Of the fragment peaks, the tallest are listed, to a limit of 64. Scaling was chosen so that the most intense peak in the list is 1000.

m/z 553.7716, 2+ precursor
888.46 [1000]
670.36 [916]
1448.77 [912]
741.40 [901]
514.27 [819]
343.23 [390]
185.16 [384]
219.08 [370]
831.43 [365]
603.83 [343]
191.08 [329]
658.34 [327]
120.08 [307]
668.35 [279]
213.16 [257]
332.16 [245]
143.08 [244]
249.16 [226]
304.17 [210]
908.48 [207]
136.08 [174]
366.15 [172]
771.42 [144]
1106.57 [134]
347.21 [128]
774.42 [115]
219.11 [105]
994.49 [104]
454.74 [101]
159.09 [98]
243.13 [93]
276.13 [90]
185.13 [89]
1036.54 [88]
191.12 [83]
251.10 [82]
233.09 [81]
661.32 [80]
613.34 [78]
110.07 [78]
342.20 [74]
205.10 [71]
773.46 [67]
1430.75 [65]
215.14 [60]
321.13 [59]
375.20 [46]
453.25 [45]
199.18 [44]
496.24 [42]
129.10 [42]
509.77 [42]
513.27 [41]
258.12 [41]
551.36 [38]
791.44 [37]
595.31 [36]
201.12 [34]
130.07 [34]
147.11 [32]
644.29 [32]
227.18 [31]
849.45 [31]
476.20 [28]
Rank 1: SMFAGVPTMR(+10.01)
P(correct): 0.99
PTMs: a heavy SILAC label on R10 | Elemental formula: C41[13C]6H77N9[15N]4O13S2 | Calculated monoisotopic mass: 1105.5288 Da | Bond coverage: 6 of 9 | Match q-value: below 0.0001 | Protein's organism: Homo sapiens | Measured neutral mass: 1105.529 Da | Order not fixed by the main ion series: S1-M2, P7-M9
Labelled peaks:
| m/z | ion |
|---|---|
| 120.08 | imm(F) |
| 185.13 | y1 |
| 191.08 | a2 |
| 191.12 | internal FA-CO |
| 219.08 | b2 |
| 219.11 | internal FA |
| 276.13 | internal FAG |
| 366.15 | b3 |
| 375.20 | internal FAGV |
| 476.20 | b5-H2O |
| 514.27 | y4 |
| 613.34 | y5 |
| 670.36 | y6 |
| 741.40 | y7 |
| 888.46 | y8 |

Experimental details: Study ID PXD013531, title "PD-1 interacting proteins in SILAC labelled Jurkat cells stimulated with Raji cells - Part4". The sample was prepared from Homo sapiens. Conditions of this sample: strain: Jurkat T cells with heavy-labelled Raji B cells; material: PD-1-OST affinity-purified complexes from cell lysate; extract: Strep-Tactin affinity purification. The protease used was trypsin. Spectrometer: Orbitrap Fusion Lumos. These are deconvoluted peaks, so an ion of higher charge, the precursor included, can appear at its 1+ m/z.